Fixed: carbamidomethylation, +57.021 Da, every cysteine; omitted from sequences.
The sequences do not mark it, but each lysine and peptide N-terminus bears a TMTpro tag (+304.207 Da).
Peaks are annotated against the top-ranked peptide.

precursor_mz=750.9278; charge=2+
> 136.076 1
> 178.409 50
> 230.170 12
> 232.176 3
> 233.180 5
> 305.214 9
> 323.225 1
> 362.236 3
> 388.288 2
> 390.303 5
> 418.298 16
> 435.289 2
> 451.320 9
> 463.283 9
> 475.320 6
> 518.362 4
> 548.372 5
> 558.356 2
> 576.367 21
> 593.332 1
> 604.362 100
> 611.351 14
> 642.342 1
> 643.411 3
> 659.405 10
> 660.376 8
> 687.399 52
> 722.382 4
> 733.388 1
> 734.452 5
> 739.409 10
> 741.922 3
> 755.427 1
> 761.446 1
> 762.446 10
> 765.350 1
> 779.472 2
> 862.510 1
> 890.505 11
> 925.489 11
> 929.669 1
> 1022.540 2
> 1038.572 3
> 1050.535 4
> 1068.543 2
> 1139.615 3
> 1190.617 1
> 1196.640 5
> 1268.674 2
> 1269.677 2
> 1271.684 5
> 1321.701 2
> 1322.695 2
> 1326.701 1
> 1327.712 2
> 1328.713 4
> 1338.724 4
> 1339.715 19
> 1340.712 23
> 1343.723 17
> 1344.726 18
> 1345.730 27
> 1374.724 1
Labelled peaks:
* 305.21 = cleaved tag
* 362.24 = b1
* 435.29 = a2
* 451.32 = y1
* 463.28 = b2
* 548.37 = a3
* 558.36 = b3-H2O
* 576.37 = b3
* 611.35 = y2
* 722.38 = y3-NH3
* 734.45 = a4
* 739.41 = y3
* 741.92 = parent-H2O++
* 762.45 = b4
* 862.51 = a5
* 890.51 = b5
* 925.49 = y4
* 1022.54 = a6
* 1038.57 = y5
* 1050.54 = b6
* 1139.62 = y6
Sequences that fit:
#1 GTLWQCK: 0.99
Calculated mass: 1499.8416 Da
Error: -0.3 ppm
Explained intensity: 25%
Species: Homo sapiens
Measured neutral mass: 1499.841 Da
Order taken from the database: none

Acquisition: Species of origin: Homo sapiens. Digestion: trypsin. For these measurements the instrument was Orbitrap Fusion Lumos and fragmentation was done by HCD.